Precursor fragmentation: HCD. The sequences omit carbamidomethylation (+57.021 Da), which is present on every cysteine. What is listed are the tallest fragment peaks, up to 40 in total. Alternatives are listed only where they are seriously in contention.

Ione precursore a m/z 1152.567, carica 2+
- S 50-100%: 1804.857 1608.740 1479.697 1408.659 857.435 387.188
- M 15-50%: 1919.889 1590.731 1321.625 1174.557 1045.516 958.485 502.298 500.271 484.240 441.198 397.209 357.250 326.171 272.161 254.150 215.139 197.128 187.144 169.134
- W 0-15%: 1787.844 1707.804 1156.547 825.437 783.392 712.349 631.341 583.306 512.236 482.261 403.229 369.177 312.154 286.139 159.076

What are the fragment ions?
y3 = 403.23 | y4 = 502.30 | y5 = 631.34 | y7 = 857.44 | y8 = 958.49 | y9 = 1045.52 | y10 = 1174.56 | y11 = 1321.63 | y12 = 1408.66 | y13 = 1479.70 | y14 = 1608.74 | y15 = 1707.80 | y16 = 1804.86 | y17 = 1919.89 | b2 = 215.14 | b3 = 272.16 | b5 = 500.27 | b8 = 825.44 | y10-H2O = 1156.55 | y14-H2O = 1590.73 | y16-NH3 = 1787.84 | b2-H2O = 197.13 | b3-H2O = 254.15 | b5-H2O = 482.26 | a2 = 187.14 | internal-TG = 159.08 | internal-GLD = 286.14 | internal-DPV = 312.15 | internal-LDP = 326.17 | internal-TGLD = 387.19 | internal-PVEA = 397.21 | internal-DPVE = 441.20 | internal-PVEAS = 484.24

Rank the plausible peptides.
1. ITGLDPVEASFESTPEEVRLD 99%

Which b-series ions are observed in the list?
b2, b3, b5 and b8.

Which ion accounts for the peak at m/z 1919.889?
m/z 1919.889 is y17: the last 17 residues (DPVEASFESTPEEVRLD), charge 1+.

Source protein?
Inactive pancreatic lipase-related protein 1 (PNLIPRP1, P54315), residues 190 to 210.

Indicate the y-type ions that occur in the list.
y3, y4, y5, y7, y8, y9, y10, y11, y12, y13, y14, y15, y16 and y17.